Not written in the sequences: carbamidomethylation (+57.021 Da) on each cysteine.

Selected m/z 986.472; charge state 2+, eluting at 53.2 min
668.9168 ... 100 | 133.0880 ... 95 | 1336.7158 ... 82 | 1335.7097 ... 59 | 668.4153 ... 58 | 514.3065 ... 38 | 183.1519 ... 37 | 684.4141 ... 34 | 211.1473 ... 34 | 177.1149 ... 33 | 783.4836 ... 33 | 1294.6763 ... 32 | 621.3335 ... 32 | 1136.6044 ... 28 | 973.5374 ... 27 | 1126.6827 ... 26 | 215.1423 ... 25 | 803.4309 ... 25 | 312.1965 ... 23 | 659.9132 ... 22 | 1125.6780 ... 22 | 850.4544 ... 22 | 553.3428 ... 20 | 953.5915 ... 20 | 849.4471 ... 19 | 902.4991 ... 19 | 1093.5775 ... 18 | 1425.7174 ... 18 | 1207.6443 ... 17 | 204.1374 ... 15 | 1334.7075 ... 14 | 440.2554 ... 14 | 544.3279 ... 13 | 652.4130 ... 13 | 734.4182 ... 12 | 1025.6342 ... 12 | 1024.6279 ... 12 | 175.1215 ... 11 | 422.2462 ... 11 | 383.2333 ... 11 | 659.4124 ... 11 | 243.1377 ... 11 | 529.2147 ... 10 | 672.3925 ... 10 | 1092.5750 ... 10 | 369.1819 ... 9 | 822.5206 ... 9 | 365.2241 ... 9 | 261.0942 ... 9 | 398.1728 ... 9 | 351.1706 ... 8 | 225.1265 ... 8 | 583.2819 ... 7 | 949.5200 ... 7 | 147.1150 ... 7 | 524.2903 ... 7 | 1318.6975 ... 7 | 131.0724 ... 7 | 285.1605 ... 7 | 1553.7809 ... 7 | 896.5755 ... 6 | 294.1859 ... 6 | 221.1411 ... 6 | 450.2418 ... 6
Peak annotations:
175.1215: y1
544.3279: y6
672.3925: y7
803.4309: y8
902.4991: y9
973.5374: y10
1136.6044: y11
1207.6443: y12
1294.6763: y13
1425.7174: y14
1553.7809: y16
261.0942: b2
529.2147: b6-H2O
Likeliest peptide: MEGTGAMSAYAVMQGAAAVR, firm
Modified residues: none; Chemical formula: C81H134N24O27S3; Theoretical neutral mass: 1970.9012 Da; Matched intensity: 17%; Source protein: Dihydropteroate synthase (folP, A0A2X0SDD4); Residues: 227-246; Species: Brochothrix thermosphacta

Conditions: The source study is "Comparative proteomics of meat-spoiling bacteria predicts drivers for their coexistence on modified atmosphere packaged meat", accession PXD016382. The sample: material: bacterial cells; medium: meat simulation medium; time: exponential growth phase. Digest: trypsin. Fragmentation: HCD; instrument: Q Exactive HF-X.